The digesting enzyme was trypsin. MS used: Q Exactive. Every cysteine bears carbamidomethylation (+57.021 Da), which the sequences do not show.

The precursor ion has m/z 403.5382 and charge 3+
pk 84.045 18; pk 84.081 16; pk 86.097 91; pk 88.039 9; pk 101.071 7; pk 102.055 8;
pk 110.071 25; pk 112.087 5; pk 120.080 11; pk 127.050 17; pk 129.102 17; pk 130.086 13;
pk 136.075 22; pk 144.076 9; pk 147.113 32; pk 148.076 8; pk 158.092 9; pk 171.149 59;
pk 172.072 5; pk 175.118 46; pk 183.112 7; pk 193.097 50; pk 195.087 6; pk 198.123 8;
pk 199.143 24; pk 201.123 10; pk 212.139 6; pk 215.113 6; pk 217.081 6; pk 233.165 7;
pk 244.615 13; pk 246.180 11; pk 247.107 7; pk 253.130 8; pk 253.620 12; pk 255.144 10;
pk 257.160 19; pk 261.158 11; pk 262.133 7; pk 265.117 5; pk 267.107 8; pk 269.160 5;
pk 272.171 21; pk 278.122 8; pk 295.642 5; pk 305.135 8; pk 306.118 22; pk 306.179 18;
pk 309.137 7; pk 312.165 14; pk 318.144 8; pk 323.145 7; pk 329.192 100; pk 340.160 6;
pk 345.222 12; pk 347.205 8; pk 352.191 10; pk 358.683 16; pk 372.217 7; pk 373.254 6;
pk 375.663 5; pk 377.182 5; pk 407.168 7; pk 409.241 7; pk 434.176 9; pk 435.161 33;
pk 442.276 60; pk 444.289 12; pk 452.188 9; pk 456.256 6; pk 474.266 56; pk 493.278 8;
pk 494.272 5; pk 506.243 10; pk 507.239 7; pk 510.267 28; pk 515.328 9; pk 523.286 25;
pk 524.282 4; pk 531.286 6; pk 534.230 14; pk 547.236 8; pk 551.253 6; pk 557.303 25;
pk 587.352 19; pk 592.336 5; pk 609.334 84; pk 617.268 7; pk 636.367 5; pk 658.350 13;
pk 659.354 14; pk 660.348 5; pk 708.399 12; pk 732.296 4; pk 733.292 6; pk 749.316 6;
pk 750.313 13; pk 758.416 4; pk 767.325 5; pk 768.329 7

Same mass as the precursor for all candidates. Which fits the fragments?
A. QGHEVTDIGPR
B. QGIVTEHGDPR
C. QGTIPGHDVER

Candidate A.

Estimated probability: 99%
Peak labels:
84.045: immonium E-H2O
86.097: immonium L/I
88.039: immonium D
101.071: a1
102.055: immonium E
110.071: immonium H
112.087: immonium R-NH3
158.092: a2
175.118: y1
255.144: y2-NH3
272.171: y2
305.135: b3-H2O
306.118: b3-NH3
312.165: y3-NH3
318.144: b6-NH3 2+
323.145: b3
329.192: y3
434.176: b4-H2O
435.161: b4-NH3
442.276: y4
452.188: b4
534.230: b5-NH3
551.253: b5
557.303: y5
658.350: y6
749.316: b7-H2O
767.325: b7